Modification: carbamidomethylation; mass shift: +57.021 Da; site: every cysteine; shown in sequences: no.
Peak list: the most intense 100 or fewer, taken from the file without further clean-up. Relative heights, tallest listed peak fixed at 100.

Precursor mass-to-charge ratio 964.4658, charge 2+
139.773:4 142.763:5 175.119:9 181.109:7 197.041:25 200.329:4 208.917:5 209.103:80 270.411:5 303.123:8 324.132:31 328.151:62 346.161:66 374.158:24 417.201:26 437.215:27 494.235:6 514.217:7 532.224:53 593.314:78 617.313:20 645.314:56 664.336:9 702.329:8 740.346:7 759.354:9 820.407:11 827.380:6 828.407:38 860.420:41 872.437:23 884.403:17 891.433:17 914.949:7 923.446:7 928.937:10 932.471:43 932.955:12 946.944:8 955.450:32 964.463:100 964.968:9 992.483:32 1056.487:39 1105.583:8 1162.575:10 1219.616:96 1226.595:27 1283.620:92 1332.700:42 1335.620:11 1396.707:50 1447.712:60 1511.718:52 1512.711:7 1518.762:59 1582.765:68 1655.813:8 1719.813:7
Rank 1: AHHADIGGITAGSM[Oxidation]PPHSR (prob. 99%)
PTMs: oxidation on M14
Formula: C80H126N28O26S
Calculated monoisotopic mass: 1926.9119 Da
Explained intensity: 80%
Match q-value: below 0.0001
Measured neutral mass: 1926.917 Da
Residues whose order the peaks leave open: P15-S18
Peak assignments:
175.119 → y1
181.109 → a2
209.103 → b2
324.132 → int. HAD
328.151 → b3-18
346.161 → b3
417.201 → b4
437.215 → int. HADI
514.217 → b5-18
532.224 → b5
593.314 → y5
617.313 → a6
645.314 → b6
702.329 → b7
740.346 → y6
759.354 → b8
820.407 → y8-64
827.380 → y7
860.420 → y17^2
872.437 → b9
884.403 → y8
928.937 → y18^2
955.450 → y9
964.463 → precursor^2
964.968 → precursor^2 13C
1056.487 → y10
1219.616 → y13-64
1226.595 → y12
1283.620 → y13
1332.700 → y14-64
1335.620 → b14
1396.707 → y14
1511.718 → y15
1512.711 → y15 13C
1518.762 → y16-64
1582.765 → y16
1719.813 → y17

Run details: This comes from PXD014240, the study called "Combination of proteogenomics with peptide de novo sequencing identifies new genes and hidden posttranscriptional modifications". The sample is from Sordaria macrospora. The sample: strain: R19027 (wild type); genotype: wild type; genome: PRJNA391581; material: mycelium; time: 7 days; medium: BMM liquid medium; method: trypsin digestion, pH 8. The digestion used trypsin.